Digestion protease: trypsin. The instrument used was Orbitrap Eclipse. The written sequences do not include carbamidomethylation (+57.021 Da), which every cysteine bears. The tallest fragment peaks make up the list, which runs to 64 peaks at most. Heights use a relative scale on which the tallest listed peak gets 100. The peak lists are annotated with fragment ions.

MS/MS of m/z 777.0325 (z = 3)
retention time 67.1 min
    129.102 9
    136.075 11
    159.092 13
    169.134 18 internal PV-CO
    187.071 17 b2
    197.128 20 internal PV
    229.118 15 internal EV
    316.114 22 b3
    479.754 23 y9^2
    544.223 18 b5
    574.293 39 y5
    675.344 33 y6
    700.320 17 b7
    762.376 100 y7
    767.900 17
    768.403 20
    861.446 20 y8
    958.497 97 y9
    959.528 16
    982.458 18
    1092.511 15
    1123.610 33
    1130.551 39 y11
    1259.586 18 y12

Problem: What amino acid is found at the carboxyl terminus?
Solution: Arginine (R).

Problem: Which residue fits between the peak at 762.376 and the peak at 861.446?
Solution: Difference 99.070, in line with valine (V) (residue mass 99.068).

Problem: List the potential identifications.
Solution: ADEVEGVEIQEGDPVSTGVENR (0.99)

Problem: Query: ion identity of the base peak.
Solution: You are looking at y7 at m/z 762.376, which corresponds to the last 7 residues (STGVENR), charge 1+.

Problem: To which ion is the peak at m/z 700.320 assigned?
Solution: Identity of m/z 700.320: b7 - the first 7 residues (ADEVEGV), charge 1+.